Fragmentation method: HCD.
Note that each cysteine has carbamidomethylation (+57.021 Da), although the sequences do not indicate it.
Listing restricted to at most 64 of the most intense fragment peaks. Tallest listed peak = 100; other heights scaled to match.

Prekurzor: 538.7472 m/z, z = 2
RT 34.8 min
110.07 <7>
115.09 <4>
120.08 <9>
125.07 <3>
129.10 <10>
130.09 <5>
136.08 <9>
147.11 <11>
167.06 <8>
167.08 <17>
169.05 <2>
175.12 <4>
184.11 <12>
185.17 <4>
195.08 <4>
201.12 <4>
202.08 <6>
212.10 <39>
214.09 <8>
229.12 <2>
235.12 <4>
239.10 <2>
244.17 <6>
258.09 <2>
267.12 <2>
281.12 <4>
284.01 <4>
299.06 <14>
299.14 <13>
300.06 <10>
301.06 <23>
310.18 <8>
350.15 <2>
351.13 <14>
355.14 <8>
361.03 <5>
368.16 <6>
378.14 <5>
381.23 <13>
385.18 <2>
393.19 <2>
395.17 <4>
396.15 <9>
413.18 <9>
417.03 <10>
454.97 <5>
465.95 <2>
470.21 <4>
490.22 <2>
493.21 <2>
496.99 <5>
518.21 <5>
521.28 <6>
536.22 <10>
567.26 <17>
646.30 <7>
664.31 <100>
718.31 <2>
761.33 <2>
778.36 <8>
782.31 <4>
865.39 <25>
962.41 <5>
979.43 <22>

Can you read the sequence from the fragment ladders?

Precursor at m/z 538.7472 and 2+, hence neutral mass 1075.480 Da.

y ions: C-terminus first, starting mass water plus a proton (19.018):
y1 147.11: +128.09 = K
y2 310.18: +163.07 = Y
y3 470.21: +160.03 = C(+57.02)
y4 567.26: +97.05 = P
y5 664.31: +97.05 = P
y6 778.36: +114.05 = N
y7 865.39: +87.03 = S
y8 979.43: +114.04 = N
Remainder from the last y ion to MH+: 97.06 = P

b series, N-terminal end first, starting from the mass of a proton (1.007):
b2 212.10: +211.09 = tentatively N + P, order unknown
b3 299.14: +87.04 = S
b4 413.18: +114.04 = N

The sequence assigned to this spectrum is PNSNPPCYK, and its computed mass is 1075.476 Da.

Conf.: confident, 99%
Labelled peaks: 129.10 = y1-H2O | 130.09 = y1-NH3 | 136.08 = immonium Y | 147.11 = y1 | 184.11 = a2 | 195.08 = b2-NH3 | 202.08 = int NS | 212.10 = b2 | 258.09 = int PC | 281.12 = b3-H2O | 299.14 = b3 | 310.18 = y2 | 355.14 = int PPC | 385.18 = a4 | 395.17 = b4-H2O | 396.15 = b4-NH3 | 413.18 = b4 | 470.21 = y3 | 490.22 = y8^2 | 493.21 = b5-NH3 | 518.21 = int PPCY | 567.26 = y4 | 664.31 = y5 | 761.33 = y6-NH3 | 778.36 = y6 | 865.39 = y7 | 962.41 = y8-NH3 | 979.43 = y8